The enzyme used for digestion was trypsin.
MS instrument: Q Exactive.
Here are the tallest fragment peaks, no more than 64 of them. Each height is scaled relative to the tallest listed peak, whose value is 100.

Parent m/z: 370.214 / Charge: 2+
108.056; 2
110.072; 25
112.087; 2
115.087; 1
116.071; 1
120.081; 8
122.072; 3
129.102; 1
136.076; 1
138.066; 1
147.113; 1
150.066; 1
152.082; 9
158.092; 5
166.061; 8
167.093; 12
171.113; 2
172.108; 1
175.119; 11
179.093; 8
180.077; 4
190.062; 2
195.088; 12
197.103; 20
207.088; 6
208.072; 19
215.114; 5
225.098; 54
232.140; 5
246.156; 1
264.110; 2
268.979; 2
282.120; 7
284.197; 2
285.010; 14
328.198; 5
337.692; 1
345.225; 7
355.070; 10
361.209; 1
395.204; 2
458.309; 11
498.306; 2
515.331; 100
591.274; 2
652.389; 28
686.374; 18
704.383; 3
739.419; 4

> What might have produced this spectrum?
SHGLIGR (firm, 99%)

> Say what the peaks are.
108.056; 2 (?)
110.072; 25 (H immonium)
112.087; 2 (R-NH3 immonium)
115.087; 1 (?)
116.071; 1 (?)
120.081; 8 (?)
122.072; 3 (?)
129.102; 1 (?)
136.076; 1 (?)
138.066; 1 (?)
147.113; 1 (?)
150.066; 1 (?)
152.082; 9 (?)
158.092; 5 (y1-NH3)
166.061; 8 (?)
167.093; 12 (int. HG-CO)
171.113; 2 (int. GL)
172.108; 1 (?)
175.119; 11 (y1)
179.093; 8 (?)
180.077; 4 (?)
190.062; 2 (?)
195.088; 12 (int. HG)
197.103; 20 (a2)
207.088; 6 (b2-H2O)
208.072; 19 (?)
215.114; 5 (y2-NH3)
225.098; 54 (b2)
232.140; 5 (y2)
246.156; 1 (?)
264.110; 2 (b3-H2O)
268.979; 2 (?)
282.120; 7 (b3)
284.197; 2 (int. GLI)
285.010; 14 (?)
328.198; 5 (y3-NH3)
337.692; 1 (?)
345.225; 7 (y3)
355.070; 10 (?)
361.209; 1 (prec-H2O++)
395.204; 2 (b4)
458.309; 11 (y4)
498.306; 2 (y5-NH3)
515.331; 100 (y5)
591.274; 2 (?)
652.389; 28 (y6)
686.374; 18 (?)
704.383; 3 (?)
739.419; 4 (prec)